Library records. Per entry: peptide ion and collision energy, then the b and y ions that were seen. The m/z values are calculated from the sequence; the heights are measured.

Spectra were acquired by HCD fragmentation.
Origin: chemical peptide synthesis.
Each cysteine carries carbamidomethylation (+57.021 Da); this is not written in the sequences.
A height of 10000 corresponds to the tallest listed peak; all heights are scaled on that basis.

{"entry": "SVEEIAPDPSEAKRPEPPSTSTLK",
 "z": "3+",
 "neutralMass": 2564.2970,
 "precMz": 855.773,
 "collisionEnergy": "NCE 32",
 "mz_values": [147.113, 187.108, 260.197, 316.150, 361.245, 445.193, 448.277, 558.277, 606.833, 629.314, 636.356, 706.399, 830.462, 862.963, 920.476, 969.002, 1004.521, 1025.479, 1056.557, 1061.063, 1125.584, 1190.106, 1212.658, 1411.790],
 "intensity_values": [500, 2400, 400, 1600, 300, 2600, 300, 500, 200, 200, 200, 500, 1400, 10000, 500, 6201, 3601, 200, 500, 1000, 500, 500, 200, 200],
 "ann": ["y1", "b2", "y2", "b3", "y3", "b4", "y4", "b5", "y11^2+", "b6", "y6", "y13^2+", "y8", "y16^2+", "y17^2+", "y18^2+", "y19^2+", "b10", "y10", "y20^2+", "y21^2+", "y22^2+", "y11", "y13"]}

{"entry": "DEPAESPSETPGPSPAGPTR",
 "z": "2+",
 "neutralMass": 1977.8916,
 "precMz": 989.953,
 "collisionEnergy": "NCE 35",
 "mz_values": [175.119, 245.077, 342.130, 373.219, 413.167, 430.241, 468.749, 501.278, 519.272, 542.209, 598.331, 629.241, 675.836, 685.363, 719.352, 782.416, 839.437, 867.918, 936.490, 1037.537, 1166.580, 1253.612, 1350.665, 1437.697, 1566.740],
 "intensity_values": [600, 1500, 1200, 400, 1000, 1200, 500, 100, 200, 800, 2200, 500, 700, 200, 300, 1000, 1000, 1000, 10000, 2000, 400, 500, 3401, 1000, 200],
 "ann": ["y1", "b2", "b3", "y3", "b4", "y4", "y10^2+", "y5", "y11^2+", "b5", "y6", "b6", "y14^2+", "y7", "y15^2+", "y8", "y9", "y18^2+", "y10", "y11", "y12", "y13", "y14", "y15", "y16"]}

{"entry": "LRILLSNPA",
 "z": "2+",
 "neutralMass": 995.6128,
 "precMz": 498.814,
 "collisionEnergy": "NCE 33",
 "mz_values": [187.108, 270.192, 301.151, 383.277, 496.361, 609.445, 696.477, 810.520],
 "intensity_values": [10000, 200, 200, 100, 800, 1000, 1000, 6099],
 "ann": ["y2", "b2", "y3", "b3", "b4", "b5", "b6", "b7"]}

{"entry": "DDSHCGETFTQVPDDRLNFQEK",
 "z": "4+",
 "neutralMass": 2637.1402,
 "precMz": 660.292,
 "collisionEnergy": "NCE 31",
 "mz_values": [147.113, 231.061, 276.155, 421.211, 451.651, 455.152, 467.759, 525.185, 525.272, 575.709, 582.786, 615.183, 631.312, 665.325, 672.204, 680.846, 689.272, 744.876, 778.409, 795.400, 801.247, 868.934, 902.294, 919.458, 934.510, 1049.363, 1150.411, 1261.617, 1278.469],
 "intensity_values": [1100, 100, 500, 800, 300, 300, 400, 200, 2900, 1000, 400, 300, 10000, 200, 200, 2800, 200, 1801, 200, 2500, 1400, 700, 1200, 200, 200, 600, 200, 700, 300],
 "ann": ["y1", "b2", "y2", "y10^3+", "b8^2+", "b4", "y7^2+", "b9^2+", "y8^2+", "b10^2+", "y9^2+", "b5", "y10^2+", "y5", "b6", "y11^2+", "b12^2+", "y12^2+", "y6", "y13^2+", "b7", "y14^2+", "b8", "y15^2+", "y7", "b9", "b10", "y10", "b11"]}

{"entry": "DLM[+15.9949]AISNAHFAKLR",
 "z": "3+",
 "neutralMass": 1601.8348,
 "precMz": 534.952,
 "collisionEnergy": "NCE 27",
 "mz_values": [175.119, 229.118, 288.203, 376.154, 386.235, 421.753, 447.191, 478.775, 487.335, 522.291, 560.275, 578.833, 614.352, 634.404, 687.869, 771.462, 842.500, 956.542, 1043.574],
 "intensity_values": [300, 1600, 100, 1500, 300, 200, 800, 500, 300, 5498, 100, 4600, 10000, 500, 8398, 300, 100, 100, 400],
 "ann": ["y1", "b2", "y2", "b3", "y6^2+", "y7^2+", "b4", "y8^2+", "y4", "y9^2+", "b5", "y10^2+", "y11^2+", "y5", "y12^2+", "y6", "y7", "y8", "y9"]}

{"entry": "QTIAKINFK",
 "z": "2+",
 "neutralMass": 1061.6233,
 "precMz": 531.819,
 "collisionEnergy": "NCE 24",
 "mz_values": [147.113, 230.114, 294.181, 343.198, 360.724, 408.224, 414.235, 417.266, 458.766, 467.790, 521.308, 649.403, 720.440, 833.524, 916.525, 934.572],
 "intensity_values": [2500, 5376, 2000, 500, 500, 875, 500, 2000, 875, 2500, 4375, 3000, 7876, 10000, 1875, 1125],
 "ann": ["y1", "b2", "y2", "b3", "y6^2+", "y3", "b4", "y7^2+", "b8^2+", "y8^2+", "y4", "y5", "y6", "y7", "b8", "y8"]}

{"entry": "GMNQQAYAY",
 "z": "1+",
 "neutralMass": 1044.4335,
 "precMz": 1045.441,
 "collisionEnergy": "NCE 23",
 "mz_values": [303.112, 416.182, 431.171, 559.229, 615.277, 630.266, 743.336, 793.330, 857.379, 864.367],
 "intensity_values": [300, 300, 1200, 3401, 1500, 7202, 700, 9102, 500, 10000],
 "ann": ["b3", "y3", "b4", "b5", "y5", "b6", "y6", "b7", "y7", "b8"]}